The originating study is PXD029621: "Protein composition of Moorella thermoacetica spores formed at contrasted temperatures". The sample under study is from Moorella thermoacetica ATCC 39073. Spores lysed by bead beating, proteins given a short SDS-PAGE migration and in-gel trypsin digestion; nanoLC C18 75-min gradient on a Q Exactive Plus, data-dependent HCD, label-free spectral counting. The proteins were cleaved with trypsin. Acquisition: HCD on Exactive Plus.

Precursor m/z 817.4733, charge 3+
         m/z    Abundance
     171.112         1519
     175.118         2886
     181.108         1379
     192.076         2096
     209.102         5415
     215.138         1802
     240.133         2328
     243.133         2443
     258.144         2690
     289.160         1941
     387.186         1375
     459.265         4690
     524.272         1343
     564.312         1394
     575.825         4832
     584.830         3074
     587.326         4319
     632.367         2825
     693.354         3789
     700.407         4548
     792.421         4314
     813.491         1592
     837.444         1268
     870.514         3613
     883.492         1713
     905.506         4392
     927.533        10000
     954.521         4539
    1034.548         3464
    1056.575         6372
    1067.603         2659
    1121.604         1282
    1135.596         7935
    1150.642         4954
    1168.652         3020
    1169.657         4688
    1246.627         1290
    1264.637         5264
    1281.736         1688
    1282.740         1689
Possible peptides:
#1 KGLQLEVDAITILEGGLIQGINR, near certain, 99%
PTMs: none | Chemical formula: C108H188N30O34 | Explained intensity: 61% | Cleavages seen: 14 of 22 | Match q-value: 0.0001 | Species: Moorella thermoacetica
Interpreted peaks: int. GL (171.112) | y1 (175.118) | int. IT (215.138) | int. LE (243.133) | y2 (289.160) | y4 (459.265) | b11-H2O++ (575.825) | b11++ (584.830) | y5 (587.326) | b12-H2O++ (632.367) | y6 (700.407) | y7 (813.491) | y8 (870.514) | b8 (883.492) | y9 (927.533) | b9 (954.521) | y10 (1056.575) | b10 (1067.603) | b11-H2O (1150.642) | b11 (1168.652) | y11 (1169.657) | b12 (1281.736) | y12 (1282.740)